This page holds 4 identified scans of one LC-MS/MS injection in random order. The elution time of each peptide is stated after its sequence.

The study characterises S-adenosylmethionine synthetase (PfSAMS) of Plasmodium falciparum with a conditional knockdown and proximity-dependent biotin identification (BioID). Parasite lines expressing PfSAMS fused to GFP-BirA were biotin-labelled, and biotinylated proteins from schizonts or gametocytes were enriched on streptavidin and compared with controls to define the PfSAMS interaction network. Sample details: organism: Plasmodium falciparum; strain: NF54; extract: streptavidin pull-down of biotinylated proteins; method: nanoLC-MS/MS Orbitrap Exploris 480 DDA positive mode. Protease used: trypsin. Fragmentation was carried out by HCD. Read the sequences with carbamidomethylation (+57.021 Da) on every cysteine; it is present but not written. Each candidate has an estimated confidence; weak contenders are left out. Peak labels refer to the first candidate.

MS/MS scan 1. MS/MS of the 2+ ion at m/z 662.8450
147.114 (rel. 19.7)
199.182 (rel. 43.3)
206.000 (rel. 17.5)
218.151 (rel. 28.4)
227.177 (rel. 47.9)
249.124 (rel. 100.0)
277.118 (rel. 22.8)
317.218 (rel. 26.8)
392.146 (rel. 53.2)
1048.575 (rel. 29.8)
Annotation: 147.114 = y1, 218.151 = y2, 249.124 = a2, 277.118 = b2, 317.218 = y3, 392.146 = b3, 1048.575 = y9
Candidates:
1. FEDFQVELVAK	99%
Retention time: 32.9 min

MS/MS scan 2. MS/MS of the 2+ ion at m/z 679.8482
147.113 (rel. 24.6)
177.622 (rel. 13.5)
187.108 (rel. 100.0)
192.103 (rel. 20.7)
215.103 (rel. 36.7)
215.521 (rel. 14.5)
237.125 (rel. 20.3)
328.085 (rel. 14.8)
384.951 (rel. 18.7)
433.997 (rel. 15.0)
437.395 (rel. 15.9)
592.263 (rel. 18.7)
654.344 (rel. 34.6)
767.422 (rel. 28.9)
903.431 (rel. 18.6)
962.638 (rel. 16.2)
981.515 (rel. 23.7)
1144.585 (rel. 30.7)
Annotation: 147.113 = y1, 187.108 = a2, 215.103 = b2, 592.263 = b5, 654.344 = y5, 767.422 = y6, 981.515 = y8, 1144.585 = y9
Candidates:
1. DVYDVLTDYKK	99%
Retention time: 28.7 min

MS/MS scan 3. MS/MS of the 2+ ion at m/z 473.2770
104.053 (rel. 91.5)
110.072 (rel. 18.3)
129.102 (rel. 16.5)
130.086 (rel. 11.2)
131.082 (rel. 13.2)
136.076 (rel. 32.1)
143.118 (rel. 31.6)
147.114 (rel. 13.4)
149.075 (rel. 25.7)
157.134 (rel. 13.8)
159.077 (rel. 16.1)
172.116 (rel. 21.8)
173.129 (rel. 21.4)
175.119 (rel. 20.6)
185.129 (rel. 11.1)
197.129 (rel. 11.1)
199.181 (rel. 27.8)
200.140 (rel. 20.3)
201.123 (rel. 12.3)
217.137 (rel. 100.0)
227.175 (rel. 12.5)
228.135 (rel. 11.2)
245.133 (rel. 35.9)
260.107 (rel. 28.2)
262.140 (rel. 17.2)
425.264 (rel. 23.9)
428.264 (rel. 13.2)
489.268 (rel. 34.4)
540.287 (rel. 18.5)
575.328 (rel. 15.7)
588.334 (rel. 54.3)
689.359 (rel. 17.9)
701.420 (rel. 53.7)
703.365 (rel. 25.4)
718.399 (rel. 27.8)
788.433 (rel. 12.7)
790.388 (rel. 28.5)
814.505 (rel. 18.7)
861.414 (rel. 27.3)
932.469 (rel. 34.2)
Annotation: 104.053 = imm(M), 129.102 = y1-H2O, 130.086 = y1-NH3, 147.114 = y1, 199.181 = internal LI-CO, 217.137 = a2, 227.175 = internal LI, 228.135 = internal GGI, 245.133 = b2, 262.140 = y2, 489.268 = y5, 588.334 = y6, 701.420 = y7, 814.505 = y8
Candidates:
1. MLIVGGIDK	99%
Retention time: 28.9 min

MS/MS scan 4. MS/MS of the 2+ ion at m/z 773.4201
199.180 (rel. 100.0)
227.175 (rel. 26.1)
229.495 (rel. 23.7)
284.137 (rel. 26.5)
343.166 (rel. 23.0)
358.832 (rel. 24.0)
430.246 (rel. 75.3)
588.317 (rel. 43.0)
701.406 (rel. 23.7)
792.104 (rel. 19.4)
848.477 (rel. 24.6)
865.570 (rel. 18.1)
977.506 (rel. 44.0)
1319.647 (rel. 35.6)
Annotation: 199.180 = a2, 227.175 = b2, 430.246 = y3, 588.317 = y5, 701.406 = y6, 848.477 = y7, 977.506 = y8, 1319.647 = y11
Candidates:
1. IIENVEFISAPWK	99%
Retention time: 36.9 min